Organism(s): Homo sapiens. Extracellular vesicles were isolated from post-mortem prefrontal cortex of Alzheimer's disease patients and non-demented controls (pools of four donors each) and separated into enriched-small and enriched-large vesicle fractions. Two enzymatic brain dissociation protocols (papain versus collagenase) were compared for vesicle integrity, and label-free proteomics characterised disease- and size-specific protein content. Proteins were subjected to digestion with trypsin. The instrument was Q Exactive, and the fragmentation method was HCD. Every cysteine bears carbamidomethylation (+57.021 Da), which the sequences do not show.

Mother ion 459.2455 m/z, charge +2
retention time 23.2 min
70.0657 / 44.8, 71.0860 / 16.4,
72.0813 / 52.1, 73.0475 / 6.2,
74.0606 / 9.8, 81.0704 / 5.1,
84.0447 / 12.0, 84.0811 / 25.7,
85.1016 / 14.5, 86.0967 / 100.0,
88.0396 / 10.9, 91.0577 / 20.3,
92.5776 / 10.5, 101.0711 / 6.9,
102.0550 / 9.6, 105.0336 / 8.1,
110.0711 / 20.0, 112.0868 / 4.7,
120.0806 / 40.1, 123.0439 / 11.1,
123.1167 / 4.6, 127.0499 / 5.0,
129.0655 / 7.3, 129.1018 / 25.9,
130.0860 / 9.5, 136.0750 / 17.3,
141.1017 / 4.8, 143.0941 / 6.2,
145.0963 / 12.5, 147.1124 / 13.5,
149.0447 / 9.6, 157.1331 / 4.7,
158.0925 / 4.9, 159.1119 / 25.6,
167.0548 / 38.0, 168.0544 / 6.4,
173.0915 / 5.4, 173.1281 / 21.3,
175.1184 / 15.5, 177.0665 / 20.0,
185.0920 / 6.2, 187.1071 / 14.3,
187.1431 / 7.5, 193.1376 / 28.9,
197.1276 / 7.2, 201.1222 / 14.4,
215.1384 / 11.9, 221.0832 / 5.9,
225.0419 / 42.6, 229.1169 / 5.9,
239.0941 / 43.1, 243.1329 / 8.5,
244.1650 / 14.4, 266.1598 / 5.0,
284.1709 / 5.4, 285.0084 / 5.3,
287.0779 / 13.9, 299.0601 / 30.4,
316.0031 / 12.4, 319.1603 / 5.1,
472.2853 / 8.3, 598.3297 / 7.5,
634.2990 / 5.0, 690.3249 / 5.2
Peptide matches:
1. TAFGSGIHK (confidence 60%)
Assigned peaks: 74.0606: a1 | 84.0811: immonium K-NH3 | 86.0967: immonium L/I | 110.0711: immonium H | 120.0806: immonium F | 129.1018: y1-H2O | 130.0860: y1-NH3 | 145.0963: a2 | 147.1124: y1 | 173.0915: b2 | 266.1598: y2-H2O | 284.1709: y2 | 598.3297: y6